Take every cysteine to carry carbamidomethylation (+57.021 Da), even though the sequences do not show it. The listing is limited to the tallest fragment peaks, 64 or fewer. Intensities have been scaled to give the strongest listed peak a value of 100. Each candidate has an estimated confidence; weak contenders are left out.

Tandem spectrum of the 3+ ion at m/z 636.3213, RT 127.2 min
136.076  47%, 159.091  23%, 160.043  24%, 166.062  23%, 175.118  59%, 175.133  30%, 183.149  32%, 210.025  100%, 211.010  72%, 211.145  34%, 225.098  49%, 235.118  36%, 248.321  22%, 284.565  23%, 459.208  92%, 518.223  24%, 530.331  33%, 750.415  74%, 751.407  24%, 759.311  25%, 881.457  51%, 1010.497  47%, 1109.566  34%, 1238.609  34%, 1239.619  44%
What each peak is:
136.076	imm. Y
175.118	y1
183.149	PL-CO internal
211.145	PL internal
225.098	b2
235.118	PH internal
459.208	b4
530.331	y4
750.415	y6
881.457	y7
1010.497	y8
1109.566	y9
1238.609	y10
1239.619	y10 isotope
Putative peptide: HSPHPLEVEMGYLLER
Confidence in the match: 99%
Not ruled out: none
Elemental formula: C85H131N23O25S; Calculated monoisotopic mass: 1905.9407 Da; Precursor mass error: +0.7 ppm; Bonds covered: 9 of 15; Protein's organism: Leishmania tarentolae; Precursor neutral mass: 1905.942 Da

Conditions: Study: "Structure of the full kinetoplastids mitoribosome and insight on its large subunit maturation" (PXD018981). Species in the dataset: Leishmania tarentolae and Trypanosoma cruzi cruzi. Digestion was done with trypsin. Note that the instrument was Q Exactive.